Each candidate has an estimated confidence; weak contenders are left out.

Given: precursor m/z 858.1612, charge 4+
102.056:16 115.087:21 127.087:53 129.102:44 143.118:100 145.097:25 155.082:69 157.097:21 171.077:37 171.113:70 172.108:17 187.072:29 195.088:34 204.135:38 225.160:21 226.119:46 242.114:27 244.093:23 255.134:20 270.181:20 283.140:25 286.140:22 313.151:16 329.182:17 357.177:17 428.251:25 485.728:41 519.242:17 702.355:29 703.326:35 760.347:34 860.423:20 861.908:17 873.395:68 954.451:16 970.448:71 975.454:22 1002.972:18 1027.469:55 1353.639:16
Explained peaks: 204.135 -> y2 +GK | 519.242 -> y5 +GEE | 703.326 -> y7 +PS | 760.347 -> y8 +G | 873.395 -> y9 +P[Oxidation] | 970.448 -> y10 +P | 485.728 -> y10++ | 1027.469 -> y11 +G | 171.113 -> b2 +GL | 270.181 -> b3 +V | 129.102 -> y1-H2O | 143.118 -> a2 | 127.087 -> int PG-CO | 155.082 -> int PG | 157.097 -> int VG | 171.077 -> int P[Oxidation]G | 187.072 -> int GE | 226.119 -> int PQ | 242.114 -> int PGS | 283.140 -> int GPQ | 286.140 -> int VGE | 313.151 -> int PAGS | 102.056 -> immonium E
Sequences that fit: {"GLVGEPGPAGSKGESGNKGEPGSAGPQGPP[Oxidation]GPSGEEGK": "40%", "other": "60%"}
Measured neutral mass: 3428.616 Da

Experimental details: The sample derives from Homo sapiens. Digested with trypsin. Which instrument? Q Exactive.